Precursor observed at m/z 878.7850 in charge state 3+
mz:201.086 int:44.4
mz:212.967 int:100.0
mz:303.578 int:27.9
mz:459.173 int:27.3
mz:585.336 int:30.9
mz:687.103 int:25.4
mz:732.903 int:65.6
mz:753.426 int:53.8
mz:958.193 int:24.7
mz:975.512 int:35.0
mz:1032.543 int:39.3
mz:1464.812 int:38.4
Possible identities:
1) AEEEILEDQLPMQNLKPAPVQNK - fairly confident, 90%
Chemical formula: C114H188N30O39S | Mass error: -1.5 ppm | Backbone bonds with an ion: 6 of 22 | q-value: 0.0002 | Organism: Bos taurus | Residues whose order the peaks leave open: A1-E2, E7-L10, P11-K16, P17-A18, P19-K23
Peak assignments:
mz,ion
585.336,y5
753.426,y7
1464.812,y13
732.903,y13(2+)
975.512,y17(2+)
201.086,b2
459.173,b4

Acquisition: Sampled organism(s): Bos taurus. The sample: strain: German Holstein; material: kidney cortex and medulla; medium: total mixed ration, 15% crude protein. The protein sample was treated with trypsin for digestion. The experiment used Q Exactive HF as its mass spectrometer.